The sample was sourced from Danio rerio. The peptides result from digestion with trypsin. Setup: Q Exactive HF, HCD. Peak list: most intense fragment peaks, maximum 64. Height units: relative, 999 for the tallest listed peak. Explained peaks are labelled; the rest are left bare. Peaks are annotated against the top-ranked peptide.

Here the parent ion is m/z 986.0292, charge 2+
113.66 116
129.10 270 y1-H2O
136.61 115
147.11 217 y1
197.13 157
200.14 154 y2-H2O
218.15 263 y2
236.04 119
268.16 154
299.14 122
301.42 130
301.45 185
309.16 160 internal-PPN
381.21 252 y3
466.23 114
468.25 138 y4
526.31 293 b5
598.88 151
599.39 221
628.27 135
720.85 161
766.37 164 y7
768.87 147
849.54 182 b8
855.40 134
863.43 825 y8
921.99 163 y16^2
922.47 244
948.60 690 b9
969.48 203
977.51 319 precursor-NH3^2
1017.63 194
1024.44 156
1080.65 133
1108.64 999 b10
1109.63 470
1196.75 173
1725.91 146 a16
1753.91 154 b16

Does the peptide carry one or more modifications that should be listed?
Yes, the peptide has carbamidomethylation on C10.

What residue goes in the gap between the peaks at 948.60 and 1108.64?
Gap of 160.04 observed, consistent with residue mass 160.03 for cysteine (C) with carbamidomethylation.

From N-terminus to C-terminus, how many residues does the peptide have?
18 residues.

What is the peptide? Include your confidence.
- AGLQRPLLVC[Carbamidomethyl]PPNSSYAK, near certain, 99%

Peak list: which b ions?
b5, b8, b9, b10 and b16.

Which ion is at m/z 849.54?
Assignment for m/z 849.54: b8, i.e. the first 8 residues (AGLQRPLL), charge 1+.

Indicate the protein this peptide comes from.
Uncharacterized protein LOC767682 (sb:cb283, Q08CQ0), residues 102 to 119.